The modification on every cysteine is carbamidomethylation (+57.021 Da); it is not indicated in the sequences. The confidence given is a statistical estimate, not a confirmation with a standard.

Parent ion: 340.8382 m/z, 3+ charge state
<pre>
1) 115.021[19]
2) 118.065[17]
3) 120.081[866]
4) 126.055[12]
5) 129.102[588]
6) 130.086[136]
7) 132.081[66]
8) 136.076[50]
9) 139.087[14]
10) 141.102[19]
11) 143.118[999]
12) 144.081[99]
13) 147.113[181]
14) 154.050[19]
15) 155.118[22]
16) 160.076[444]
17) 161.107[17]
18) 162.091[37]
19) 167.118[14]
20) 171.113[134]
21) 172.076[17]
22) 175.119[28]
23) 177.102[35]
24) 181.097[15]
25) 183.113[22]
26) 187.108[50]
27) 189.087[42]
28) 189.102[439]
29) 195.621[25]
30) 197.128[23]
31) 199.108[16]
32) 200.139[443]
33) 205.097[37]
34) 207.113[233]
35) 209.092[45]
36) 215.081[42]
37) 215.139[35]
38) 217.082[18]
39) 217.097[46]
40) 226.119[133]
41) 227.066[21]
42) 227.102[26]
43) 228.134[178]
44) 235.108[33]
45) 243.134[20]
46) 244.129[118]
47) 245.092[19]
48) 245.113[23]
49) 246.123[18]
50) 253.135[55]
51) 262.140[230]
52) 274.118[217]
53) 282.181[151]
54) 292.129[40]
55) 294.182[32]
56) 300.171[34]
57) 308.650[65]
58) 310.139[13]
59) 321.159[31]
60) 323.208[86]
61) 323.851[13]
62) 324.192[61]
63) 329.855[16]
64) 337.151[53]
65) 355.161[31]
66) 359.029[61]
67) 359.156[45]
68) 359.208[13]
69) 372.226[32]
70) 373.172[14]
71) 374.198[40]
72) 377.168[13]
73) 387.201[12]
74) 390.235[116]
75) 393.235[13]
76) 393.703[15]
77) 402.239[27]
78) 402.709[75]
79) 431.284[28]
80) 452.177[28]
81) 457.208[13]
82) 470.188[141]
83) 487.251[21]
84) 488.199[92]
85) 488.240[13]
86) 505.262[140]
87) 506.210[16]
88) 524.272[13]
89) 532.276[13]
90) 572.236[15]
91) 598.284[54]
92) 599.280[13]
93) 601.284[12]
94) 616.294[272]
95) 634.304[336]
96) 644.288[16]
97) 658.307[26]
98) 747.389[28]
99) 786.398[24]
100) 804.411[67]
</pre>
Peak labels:
mz,ion
147.113,y1 +K
262.140,y2 +D
390.235,y3 +K
195.621,y3^2
505.262,y4 +D
253.135,y4^2
634.304,y5 +E
747.389,y6 +I
374.198,y6^2
804.411,y7 +G
402.709,y7^2
217.097,b2 +S(-h2o)F
274.118,b3 +G
387.201,b4 +I
129.102,y1-18
130.086,y1-17
244.129,y2-18
245.113,y2-17
372.226,y3-18
187.108,y3-17^2
487.251,y4-18
488.240,y4-17
616.294,y5-18
308.650,y5-18^2
786.398,y7-18
393.703,y7-18^2
189.102,a2
246.123,a3
359.208,a4
143.118,internal GI-28
171.113,internal GI
177.102,internal FG-28
205.097,internal FG
215.139,internal IE-28
243.134,internal IE
355.161,internal EDK-18
359.156,internal DKD
373.172,internal EDK
488.199,internal EDKD
120.081,imm F
Ranked matches: {"S(-h2o)FGIEDKDK": 0.85, "something else": 0.15}
Chemical formula: C45H69N11O16 | Monoisotopic mass: 1019.4924 Da | Intensity explained: 64% | Cleavages seen: 7 of 8 | Protein: DNA repair protein RAD50 (RAD50, Q92878) | Protein positions: 14-22 | Protein's organism: Homo sapiens | Neutral mass: 1019.493 Da | Order not fixed by the main ion series: S1-F2

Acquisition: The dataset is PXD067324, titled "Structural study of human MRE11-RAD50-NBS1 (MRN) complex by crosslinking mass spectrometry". The sample under study is from Homo sapiens. Recorded for this sample: material: purified recombinant MRN complex with ATM and DNA; strain: Expi293F (expression host); treatment: BS3 crosslinking with 80 bp dsDNA, ATP and ATM; extract: in-gel trypsin digest. Digestion of the proteins employed trypsin. The experiment used Orbitrap Exploris 480 as its mass spectrometer. Processing: isotope clusters collapsed and converted to charge 1; other peaks left as measured.